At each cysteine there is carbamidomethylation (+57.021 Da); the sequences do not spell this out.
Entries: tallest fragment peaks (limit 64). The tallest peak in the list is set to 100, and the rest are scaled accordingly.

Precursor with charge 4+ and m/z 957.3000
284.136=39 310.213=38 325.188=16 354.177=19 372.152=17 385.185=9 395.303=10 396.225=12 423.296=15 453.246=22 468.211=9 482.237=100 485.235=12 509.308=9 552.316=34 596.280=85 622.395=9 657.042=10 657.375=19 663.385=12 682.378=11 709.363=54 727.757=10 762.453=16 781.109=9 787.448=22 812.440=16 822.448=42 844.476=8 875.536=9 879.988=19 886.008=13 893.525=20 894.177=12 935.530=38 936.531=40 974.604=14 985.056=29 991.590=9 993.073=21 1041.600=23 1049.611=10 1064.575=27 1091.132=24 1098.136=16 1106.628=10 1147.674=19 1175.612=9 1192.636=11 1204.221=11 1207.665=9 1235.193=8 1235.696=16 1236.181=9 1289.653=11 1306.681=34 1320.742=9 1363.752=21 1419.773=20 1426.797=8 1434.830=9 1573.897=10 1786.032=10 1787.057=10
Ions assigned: 284.136 = y2; 310.213 = b3; 325.188 = int. PVQ; 354.177 = int. PQQ; 372.152 = int. NQE; 385.185 = y3; 395.303 = a4; 396.225 = int. PVQA; 423.296 = b4; 453.246 = int. PQQV; 482.237 = y4; 485.235 = int. LNQE; 509.308 = int. PVQAL; 552.316 = int. PQQVV; 596.280 = y5; 622.395 = int. PVQALL; 663.385 = int. PIPQQV; 709.363 = y6; 822.448 = y7; 875.536 = b8; 893.525 = b16++; 935.530 = y8; 936.531 = y8 isotope; 974.604 = b9; 991.590 = b18++; 1064.575 = y9; 1091.132 = b20++; 1147.674 = b21++; 1175.612 = y10-NH3; 1192.636 = y10; 1204.221 = b22++; 1289.653 = y11-NH3; 1306.681 = y11; 1419.773 = y12; 1426.797 = y25++; 1786.032 = b16
Rank 1: VLPIPQQVVPYPQRAVPVQALLLNQELLLNPTHQ
Conf.: 0.99
Modifications: none | Monoisotopic mass: 3825.1669 Da | Bonds covered: 19 of 33 | Source protein: Beta-casein (CSN2, P05814) | Residues: 176-209 | Taxon: Homo sapiens | Precursor neutral mass: 3825.171 Da

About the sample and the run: The sample analysed here came from Homo sapiens. Sample details: material: breast milk. Fragmented using HCD.